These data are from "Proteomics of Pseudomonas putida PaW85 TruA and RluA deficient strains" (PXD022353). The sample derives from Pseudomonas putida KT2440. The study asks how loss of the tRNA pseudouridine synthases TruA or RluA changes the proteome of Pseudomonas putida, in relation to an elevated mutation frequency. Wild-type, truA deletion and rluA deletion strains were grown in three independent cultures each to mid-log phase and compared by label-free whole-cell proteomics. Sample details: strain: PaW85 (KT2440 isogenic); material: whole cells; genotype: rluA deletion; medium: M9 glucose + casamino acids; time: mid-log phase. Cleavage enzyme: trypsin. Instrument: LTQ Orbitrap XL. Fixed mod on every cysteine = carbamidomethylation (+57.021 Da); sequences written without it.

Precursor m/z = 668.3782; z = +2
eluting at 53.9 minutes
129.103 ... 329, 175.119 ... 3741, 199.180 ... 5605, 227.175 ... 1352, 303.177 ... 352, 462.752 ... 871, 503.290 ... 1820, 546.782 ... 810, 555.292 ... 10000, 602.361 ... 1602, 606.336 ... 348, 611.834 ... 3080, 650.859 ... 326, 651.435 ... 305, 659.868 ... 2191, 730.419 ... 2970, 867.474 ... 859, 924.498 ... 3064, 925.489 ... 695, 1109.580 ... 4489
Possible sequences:
1. LIGQGHQVTVQR: 0.99
PTMs: none
Precursor error: -0.0 ppm
Cleavages seen: 9 of 11
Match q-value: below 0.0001
From protein: NAD(P) transhydrogenase subunit alpha part 1 (pntAA, A0A140FVX4)
Organism: Pseudomonas putida
Order not fixed by the main ion series: G3-Q4, T9-V10
Marked peaks:
129.103 ... 329 = unknown, 175.119 ... 3741 = y1, 199.180 ... 5605 = a2, 227.175 ... 1352 = b2, 303.177 ... 352 = y2, 462.752 ... 871 = y8^2, 503.290 ... 1820 = y4, 546.782 ... 810 = y10-NH3^2, 555.292 ... 10000 = y10^2, 602.361 ... 1602 = y5, 606.336 ... 348 = b6, 611.834 ... 3080 = y11^2, 650.859 ... 326 = unknown, 651.435 ... 305 = unknown, 659.868 ... 2191 = parent-NH3^2, 730.419 ... 2970 = y6, 867.474 ... 859 = y7, 924.498 ... 3064 = y8, 925.489 ... 695 = unknown, 1109.580 ... 4489 = y10